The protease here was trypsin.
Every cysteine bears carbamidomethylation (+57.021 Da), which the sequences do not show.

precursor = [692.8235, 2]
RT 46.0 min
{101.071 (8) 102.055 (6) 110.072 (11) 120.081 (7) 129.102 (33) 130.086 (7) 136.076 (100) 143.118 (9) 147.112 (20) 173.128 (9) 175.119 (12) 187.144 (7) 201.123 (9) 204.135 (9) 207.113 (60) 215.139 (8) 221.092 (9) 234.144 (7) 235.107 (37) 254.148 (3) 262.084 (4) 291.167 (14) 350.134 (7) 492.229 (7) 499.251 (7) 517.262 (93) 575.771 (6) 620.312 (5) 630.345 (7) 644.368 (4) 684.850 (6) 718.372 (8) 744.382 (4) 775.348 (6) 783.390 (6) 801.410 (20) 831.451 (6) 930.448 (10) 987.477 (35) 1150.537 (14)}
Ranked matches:
1. AYYGEGNIPESGK	0.99
Modifications: none; Elemental formula: C61H89N15O22; Explained intensity: 78%; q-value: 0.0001; Order taken from the database: A1-Y2, P9-E10
Peak assignments: Imm-E 102.06, y1-H2O 129.10, y1-NH3 130.09, Imm-Y 136.08, y1 147.11, y2 204.14, a2 207.11, internal YG 221.09, b2 235.11, y3 291.17, internal YGE 350.13, y5-H2O 499.25, y5 517.26, y11^2+ 575.77, y6 630.35, y7 744.38, y8 801.41, y9 930.45, y10 987.48, y11 1150.54